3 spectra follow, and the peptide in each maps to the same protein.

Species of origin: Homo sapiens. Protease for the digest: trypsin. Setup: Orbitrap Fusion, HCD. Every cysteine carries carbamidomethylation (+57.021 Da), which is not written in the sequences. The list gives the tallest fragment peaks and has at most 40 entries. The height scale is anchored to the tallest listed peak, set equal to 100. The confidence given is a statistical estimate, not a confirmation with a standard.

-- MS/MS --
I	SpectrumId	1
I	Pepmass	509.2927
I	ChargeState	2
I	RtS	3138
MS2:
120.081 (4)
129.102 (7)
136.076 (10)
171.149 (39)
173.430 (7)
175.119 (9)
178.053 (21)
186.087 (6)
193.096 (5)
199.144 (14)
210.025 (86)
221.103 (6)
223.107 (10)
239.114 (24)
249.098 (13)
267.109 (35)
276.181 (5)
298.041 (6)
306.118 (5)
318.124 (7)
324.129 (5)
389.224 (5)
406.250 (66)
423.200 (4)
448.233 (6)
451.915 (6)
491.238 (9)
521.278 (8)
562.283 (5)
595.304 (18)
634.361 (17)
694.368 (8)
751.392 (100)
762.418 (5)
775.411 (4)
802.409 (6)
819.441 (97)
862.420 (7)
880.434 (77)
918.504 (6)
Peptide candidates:
1. VVGQLDPQR[Label:13C(6)] (99%)
Annotated peaks: 406.25 is y3; 521.28 is y4; 634.36 is y5; 762.42 is y6; 819.44 is y7; 918.50 is y8; 199.14 is b2; 389.22 is y3-17; 802.41 is y7-17; 595.30 is b6-17; 171.15 is a2

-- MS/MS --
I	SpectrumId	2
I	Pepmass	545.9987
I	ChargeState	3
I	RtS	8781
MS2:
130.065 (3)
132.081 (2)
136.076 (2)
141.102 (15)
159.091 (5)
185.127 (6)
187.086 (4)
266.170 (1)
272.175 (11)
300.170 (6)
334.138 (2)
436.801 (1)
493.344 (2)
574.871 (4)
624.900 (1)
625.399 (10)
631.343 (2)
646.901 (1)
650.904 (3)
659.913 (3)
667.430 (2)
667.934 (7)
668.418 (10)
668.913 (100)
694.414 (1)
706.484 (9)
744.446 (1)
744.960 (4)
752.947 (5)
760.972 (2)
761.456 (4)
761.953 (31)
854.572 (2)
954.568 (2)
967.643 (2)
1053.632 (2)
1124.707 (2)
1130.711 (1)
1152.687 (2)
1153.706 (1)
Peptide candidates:
1. LWSTYLR[Label:13C(6)15N(4)]PLLVVR[Label:13C(6)15N(4)] (99%)
Annotated peaks: 185.13 is y1; 706.48 is y6; 436.80 is y7^2; 493.34 is y8^2; 574.87 is y9^2; 625.40 is y10^2; 668.91 is y11^2; 761.95 is y12^2; 300.17 is b2; 659.91 is y11-18^2; 752.95 is y12-18^2; 272.18 is a2; 136.08 is Y immonium; 159.09 is W immonium

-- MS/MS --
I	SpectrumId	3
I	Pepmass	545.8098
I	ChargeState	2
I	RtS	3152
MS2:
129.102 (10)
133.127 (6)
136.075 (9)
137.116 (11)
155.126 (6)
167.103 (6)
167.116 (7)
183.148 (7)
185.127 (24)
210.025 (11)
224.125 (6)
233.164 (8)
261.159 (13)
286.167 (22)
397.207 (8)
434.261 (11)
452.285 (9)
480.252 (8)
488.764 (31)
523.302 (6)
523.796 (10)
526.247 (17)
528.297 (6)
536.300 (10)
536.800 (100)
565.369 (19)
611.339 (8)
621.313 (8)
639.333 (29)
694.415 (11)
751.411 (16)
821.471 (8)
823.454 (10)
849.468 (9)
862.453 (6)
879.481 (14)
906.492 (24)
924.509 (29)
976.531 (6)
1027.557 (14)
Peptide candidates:
1. R[Label:13C(6)15N(4)]TEELPLGR[Label:13C(6)15N(4)] (99%)
Annotated peaks: 185.13 is y1; 452.29 is y4; 565.37 is y5; 694.42 is y6; 823.45 is y7; 924.51 is y8; 397.21 is b3; 526.25 is b4; 639.33 is b5; 849.47 is b7; 906.49 is b8; 167.12 is y1-18; 611.34 is a5; 821.47 is a7; 536.80 is precursor-18^2

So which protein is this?
Glutaminyl-peptide cyclotransferase-like protein (QPCTL, Q9NXS2).

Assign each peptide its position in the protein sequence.
RTEELPLGR (58-66), VVGQLDPQR (84-92), LWSTYLRPLLVVR (93-105).

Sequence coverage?
In residues: 31 of 382, or 8%.